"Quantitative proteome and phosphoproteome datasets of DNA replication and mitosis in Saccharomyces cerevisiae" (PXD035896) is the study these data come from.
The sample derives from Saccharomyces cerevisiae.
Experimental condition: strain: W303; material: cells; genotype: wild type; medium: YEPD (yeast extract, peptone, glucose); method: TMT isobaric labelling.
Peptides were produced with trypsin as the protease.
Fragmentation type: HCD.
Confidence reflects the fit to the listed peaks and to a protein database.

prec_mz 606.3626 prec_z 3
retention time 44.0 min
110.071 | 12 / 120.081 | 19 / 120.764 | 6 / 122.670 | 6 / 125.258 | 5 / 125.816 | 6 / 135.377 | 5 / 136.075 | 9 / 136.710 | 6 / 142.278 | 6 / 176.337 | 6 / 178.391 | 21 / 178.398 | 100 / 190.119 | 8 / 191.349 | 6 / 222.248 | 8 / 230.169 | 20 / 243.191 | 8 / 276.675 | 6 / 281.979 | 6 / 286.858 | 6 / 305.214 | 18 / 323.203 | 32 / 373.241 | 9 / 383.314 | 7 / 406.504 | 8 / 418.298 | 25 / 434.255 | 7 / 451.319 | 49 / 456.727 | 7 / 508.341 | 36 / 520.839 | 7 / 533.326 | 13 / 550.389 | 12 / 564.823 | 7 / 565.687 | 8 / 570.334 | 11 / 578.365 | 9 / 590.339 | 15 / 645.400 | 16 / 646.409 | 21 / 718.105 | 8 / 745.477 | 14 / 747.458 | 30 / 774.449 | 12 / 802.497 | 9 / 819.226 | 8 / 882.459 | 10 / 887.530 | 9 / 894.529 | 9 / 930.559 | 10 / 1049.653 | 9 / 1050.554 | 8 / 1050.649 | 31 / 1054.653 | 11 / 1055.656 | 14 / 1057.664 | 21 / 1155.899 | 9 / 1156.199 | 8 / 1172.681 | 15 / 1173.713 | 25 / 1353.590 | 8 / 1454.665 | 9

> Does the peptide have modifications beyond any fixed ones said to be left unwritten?
Yes, record a TMTpro tag on the N-terminus and a TMTpro tag on K11.

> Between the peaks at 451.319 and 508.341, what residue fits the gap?
The match is glycine (G): gap 57.022, residue mass 57.021.

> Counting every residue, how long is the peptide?
The peptide is 11 residues long.

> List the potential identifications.
[TMTpro]-LDLVGQLEHGK[TMTpro] (prob. 99%)

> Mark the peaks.
m/z 451.319: y1
m/z 508.341: y2
m/z 645.400: y3
m/z 323.203: y3^2
m/z 774.449: y4
m/z 887.530: y5
m/z 418.298: b1
m/z 533.326: b2
m/z 646.409: b3
m/z 745.477: b4
m/z 802.497: b5
m/z 930.559: b6
m/z 1172.681: b8
m/z 110.071: H immonium
m/z 305.214: cleaved tag

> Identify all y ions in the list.
y1, y2, y3, y4 and y5.

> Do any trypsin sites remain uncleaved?
Zero missed sites.

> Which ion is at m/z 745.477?
m/z 745.477 is labelled b4, which refers to the first 4 residues (LDLV), charge 1+.